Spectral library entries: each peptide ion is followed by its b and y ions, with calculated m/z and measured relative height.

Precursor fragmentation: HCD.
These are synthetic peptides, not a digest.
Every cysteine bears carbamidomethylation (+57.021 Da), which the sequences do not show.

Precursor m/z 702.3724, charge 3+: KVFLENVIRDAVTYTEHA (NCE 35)
[227.114, 1000] y2, [228.171, 166] b2, [356.156, 155] y3
[375.239, 22] b3, [457.204, 154] y4, [488.323, 14] b4
[607.848, 36] b10^2, [617.366, 23] b5, [620.267, 90] y5
[638.320, 56] y11^2, [643.367, 88] b11^2, [687.854, 23] y12^2
[692.901, 61] b12^2, [721.315, 111] y6, [743.425, 96] b13^2
[744.876, 87] y13^2, [809.397, 152] y14^2, [820.384, 26] y7
[824.956, 39] b14^2, [865.939, 192] y15^2, [875.480, 39] b15^2
[891.421, 53] y8, [939.473, 628] y16^2, [989.007, 187] y17^2
[1384.795, 19] b12

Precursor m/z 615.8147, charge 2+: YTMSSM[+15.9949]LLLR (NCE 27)
[175.119, 125] y1, [265.118, 511] b2, [288.203, 136] y2
[374.723, 18] y6^2, [401.287, 72] y3, [483.759, 232] y8^2
[514.371, 76] y4, [534.283, 107] y9^2, [661.407, 111] y5
[748.439, 290] y6, [835.471, 774] y7, [966.511, 1000] y8
[1067.559, 202] y9

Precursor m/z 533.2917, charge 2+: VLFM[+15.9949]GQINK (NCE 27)
[147.113, 48] y1, [213.160, 381] b2, [261.156, 120] y2
[353.681, 11] y6^2, [360.228, 66] b3, [374.240, 44] y3
[427.215, 585] y7^2, [483.758, 189] y8^2, [502.298, 15] y4
[507.264, 35] b4, [559.320, 264] y5, [564.285, 5] b5
[692.344, 37] b6, [706.355, 315] y6, [805.428, 35] b7
[853.424, 1000] y7, [919.471, 25] b8, [966.508, 137] y8

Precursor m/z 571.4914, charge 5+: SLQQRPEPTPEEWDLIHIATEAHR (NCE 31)
[156.593, 35] y2^2, [175.119, 236] y1, [192.111, 74] y3^2
[201.123, 505] b2, [307.174, 24] b5^2, [312.178, 146] y2
[329.182, 70] b3, [342.675, 27] y6^2, [349.861, 12] y9^3
[383.215, 244] y3, [387.556, 31] y10^3, [399.217, 43] y7^2
[420.222, 79] b7^2, [425.898, 15] y11^3, [457.241, 15] b4
[467.746, 679] y8^2, [468.749, 145] b8^2, [487.925, 24] y12^3
[512.258, 155] y4, [519.272, 219] b9^2, [524.288, 184] y9^2
[567.799, 75] b10^2, [580.830, 228] y10^2, [606.304, 744] y15^3
[613.305, 369] y5, [632.320, 45] b11^2, [638.344, 531] y11^2
[639.987, 36] y16^3, [672.338, 11] y17^3, [684.342, 1000] y6
[686.341, 80] b17^3, [696.841, 39] b12^2, [731.383, 435] y12^2
[795.905, 369] y13^2, [797.426, 604] y7, [839.437, 332] b7
[842.423, 48] y21^3, [847.394, 15] b14^2, [860.426, 231] y14^2
[908.952, 449] y15^2, [934.485, 517] y8, [936.490, 78] b8
[959.476, 27] y16^2, [960.479, 34] b16^2, [1008.003, 11] y17^2
[1037.537, 225] b9, [1047.569, 113] y9, [1134.590, 13] b10
[1160.653, 38] y10, [1275.680, 39] y11

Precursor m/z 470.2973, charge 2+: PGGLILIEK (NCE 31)
[147.113, 352] y1, [155.081, 290] b2, [212.103, 193] b3
[276.155, 288] y2, [325.187, 362] b4, [389.239, 214] y3
[438.271, 314] b5, [502.324, 248] y4, [551.355, 400] b6
[615.408, 206] y5, [664.439, 90] b7, [728.492, 58] y6
[785.513, 290] y7, [793.482, 42] b8, [842.535, 1000] y8

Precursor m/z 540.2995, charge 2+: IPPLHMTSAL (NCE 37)
[132.102, 1000] y1, [203.139, 416] y2, [211.144, 593] b2
[308.197, 166] b3, [330.163, 144] y6^2, [483.758, 128] y9^2
[659.318, 557] y6, [772.402, 82] y7, [869.455, 472] y8
[948.497, 77] b9, [966.508, 462] y9

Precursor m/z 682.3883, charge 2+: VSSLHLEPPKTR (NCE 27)
[175.119, 104] y1, [274.140, 56] b3, [276.167, 44] y2
[489.280, 561] y8^2, [501.314, 58] y4, [524.283, 271] b5
[589.338, 169] y10^2, [598.367, 1000] y5, [632.854, 221] y11^2
[637.367, 279] b6, [727.410, 450] y6, [766.409, 497] b7
[840.494, 535] y7, [977.553, 260] y8